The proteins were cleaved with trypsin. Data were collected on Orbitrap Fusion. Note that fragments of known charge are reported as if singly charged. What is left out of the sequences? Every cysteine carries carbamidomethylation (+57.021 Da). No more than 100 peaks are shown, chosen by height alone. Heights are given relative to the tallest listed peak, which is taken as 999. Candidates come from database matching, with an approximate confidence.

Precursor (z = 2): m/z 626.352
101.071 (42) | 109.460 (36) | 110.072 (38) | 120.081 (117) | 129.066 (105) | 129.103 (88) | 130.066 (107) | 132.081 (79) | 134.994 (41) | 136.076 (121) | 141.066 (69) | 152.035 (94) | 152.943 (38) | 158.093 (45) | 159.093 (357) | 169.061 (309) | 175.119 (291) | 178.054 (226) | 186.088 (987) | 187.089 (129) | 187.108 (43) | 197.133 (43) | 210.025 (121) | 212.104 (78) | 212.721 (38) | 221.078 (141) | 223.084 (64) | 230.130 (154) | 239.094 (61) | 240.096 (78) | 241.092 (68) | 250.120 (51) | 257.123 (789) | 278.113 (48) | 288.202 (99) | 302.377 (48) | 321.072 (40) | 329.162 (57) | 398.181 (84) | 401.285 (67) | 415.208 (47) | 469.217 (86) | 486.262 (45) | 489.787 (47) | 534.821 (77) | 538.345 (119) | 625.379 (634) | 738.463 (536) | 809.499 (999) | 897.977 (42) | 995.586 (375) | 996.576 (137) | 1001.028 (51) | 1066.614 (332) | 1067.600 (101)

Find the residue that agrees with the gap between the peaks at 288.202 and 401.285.
Measured gap 113.083 versus residue mass 113.084: a match to leucine or isoleucine (L/I).

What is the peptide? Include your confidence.
GQAWALSHLLR (0.99)

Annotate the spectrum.
- immonium Q, 101.071
- immonium H, 110.072
- a2, 158.093
- immonium W, 159.093
- b2-17, 169.061
- y1, 175.119
- b2, 186.088
- b2 iso1, 187.089
- b3-17, 240.096
- b3, 257.123
- y2, 288.202
- internal AWA, 329.162
- y3, 401.285
- y4, 538.345
- y6, 738.463
- y7, 809.499
- y8, 995.586
- y9, 1066.614

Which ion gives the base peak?
It is y7 at m/z 809.499: the last 7 residues (ALSHLLR), charge 1+.

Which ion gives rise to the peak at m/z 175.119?
The signal at m/z 175.119 corresponds to y1, namely the last residue (R), charge 1+.

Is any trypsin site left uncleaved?
Zero missed sites.